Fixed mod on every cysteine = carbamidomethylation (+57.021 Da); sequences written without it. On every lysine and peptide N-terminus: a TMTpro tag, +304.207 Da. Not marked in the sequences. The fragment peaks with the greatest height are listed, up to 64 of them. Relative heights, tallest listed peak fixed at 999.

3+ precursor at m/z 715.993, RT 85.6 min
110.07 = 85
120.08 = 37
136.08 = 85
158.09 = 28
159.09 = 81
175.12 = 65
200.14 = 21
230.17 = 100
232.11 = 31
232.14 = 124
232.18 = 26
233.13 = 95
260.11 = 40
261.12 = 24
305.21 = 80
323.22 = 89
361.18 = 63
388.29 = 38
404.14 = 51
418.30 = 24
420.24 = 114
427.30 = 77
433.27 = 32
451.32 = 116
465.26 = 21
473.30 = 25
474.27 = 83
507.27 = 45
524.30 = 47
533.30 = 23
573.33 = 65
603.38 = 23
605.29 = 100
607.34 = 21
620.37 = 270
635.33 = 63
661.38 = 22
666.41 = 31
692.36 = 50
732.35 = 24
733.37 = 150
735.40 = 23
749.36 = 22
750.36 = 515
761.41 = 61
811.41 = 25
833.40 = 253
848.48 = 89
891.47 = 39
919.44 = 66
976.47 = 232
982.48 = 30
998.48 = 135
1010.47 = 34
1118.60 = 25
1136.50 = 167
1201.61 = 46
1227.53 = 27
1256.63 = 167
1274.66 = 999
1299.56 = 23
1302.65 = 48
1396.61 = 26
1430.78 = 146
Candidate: DSQDPYCGWCVIEGR, 99%
Modifications: only the fixed ones; Matched intensity: 39%; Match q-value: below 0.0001
Fragment ions:
110.07 = 85 "unassigned"
120.08 = 37 "unassigned"
136.08 = 85 "imm Y"
158.09 = 28 "y1-NH3"
159.09 = 81 "imm W"
175.12 = 65 "y1"
200.14 = 21 "unassigned"
230.17 = 100 "unassigned"
232.11 = 31 "unassigned"
232.14 = 124 "y2"
232.18 = 26 "unassigned"
233.13 = 95 "unassigned"
260.11 = 40 "unassigned"
261.12 = 24 "unassigned"
305.21 = 80 "intact tag"
323.22 = 89 "unassigned"
361.18 = 63 "y3"
388.29 = 38 "unassigned"
404.14 = 51 "internal CGW"
418.30 = 24 "unassigned"
420.24 = 114 "b1"
427.30 = 77 "unassigned"
433.27 = 32 "unassigned"
451.32 = 116 "unassigned"
465.26 = 21 "unassigned"
473.30 = 25 "unassigned"
474.27 = 83 "y4"
507.27 = 45 "b2"
524.30 = 47 "unassigned"
533.30 = 23 "unassigned"
573.33 = 65 "y5"
603.38 = 23 "unassigned"
605.29 = 100 "unassigned"
607.34 = 21 "a3"
620.37 = 270 "unassigned"
635.33 = 63 "b3"
661.38 = 22 "unassigned"
666.41 = 31 "unassigned"
692.36 = 50 "unassigned"
732.35 = 24 "b4-H2O"
733.37 = 150 "y6"
735.40 = 23 "unassigned"
749.36 = 22 "unassigned"
750.36 = 515 "b4"
761.41 = 61 "unassigned"
811.41 = 25 "unassigned"
833.40 = 253 "unassigned"
848.48 = 89 "unassigned"
891.47 = 39 "unassigned"
919.44 = 66 "y7"
976.47 = 232 "y8"
982.48 = 30 "a6"
998.48 = 135 "unassigned"
1010.47 = 34 "b6"
1118.60 = 25 "unassigned"
1136.50 = 167 "y9"
1201.61 = 46 "unassigned"
1227.53 = 27 "b8"
1256.63 = 167 "unassigned"
1274.66 = 999 "unassigned"
1299.56 = 23 "y10"
1302.65 = 48 "unassigned"
1396.61 = 26 "y11"
1430.78 = 146 "unassigned"
Likely co-fragmented peptide: QLDTEINLHLNTK [z=3] - y1 451.32, b3 661.38, y3 666.41, b5 891.47, b7 1118.60

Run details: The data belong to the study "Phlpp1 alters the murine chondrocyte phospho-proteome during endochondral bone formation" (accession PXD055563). The sample was obtained from Mus musculus. The sample: material: chondrocytes; extract: total protein (unenriched); fraction: 05. enzyme=trypsin. Mass spectrometer used: Orbitrap Fusion Lumos.